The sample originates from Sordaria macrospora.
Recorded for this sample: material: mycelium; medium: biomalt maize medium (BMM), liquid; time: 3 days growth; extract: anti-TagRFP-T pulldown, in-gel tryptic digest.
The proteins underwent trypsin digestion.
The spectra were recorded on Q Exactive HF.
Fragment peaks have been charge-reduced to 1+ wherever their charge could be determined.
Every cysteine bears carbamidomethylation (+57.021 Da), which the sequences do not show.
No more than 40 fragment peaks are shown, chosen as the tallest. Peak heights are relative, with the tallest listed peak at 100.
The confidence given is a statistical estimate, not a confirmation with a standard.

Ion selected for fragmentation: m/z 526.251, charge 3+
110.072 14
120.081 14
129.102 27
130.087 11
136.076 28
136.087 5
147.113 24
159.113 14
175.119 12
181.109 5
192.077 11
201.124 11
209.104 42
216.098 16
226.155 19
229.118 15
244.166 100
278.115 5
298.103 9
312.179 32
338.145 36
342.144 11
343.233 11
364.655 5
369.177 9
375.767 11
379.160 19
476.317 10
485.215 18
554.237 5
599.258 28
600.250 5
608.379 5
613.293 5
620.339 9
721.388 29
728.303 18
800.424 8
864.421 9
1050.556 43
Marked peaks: 147.113 y1 +K; 244.166 y2 +P; 343.233 y3 +V; 620.339 y5 +NY; 721.388 y6 +T; 209.104 b2 +AH; 338.145 b3 +E; 485.215 b4 +F; 599.258 b5 +N; 728.303 b6 +E; 364.655 b6++; 129.102 y1-H2O; 130.087 y1-NH3; 226.155 y2-H2O; 181.109 a2; 216.098 internal TN; 278.115 internal NY; 379.160 internal TNY; 110.072 imm(H); 120.081 imm(F); 136.076 imm(Y)
Ranking:
  AHEFNEQTNYVPK (prob. 99%)
Modifications: none | Formula: C70H101N19O23 | Explained intensity: 67% | Protein's organism: Sordaria macrospora | Observed mass: 1575.731 Da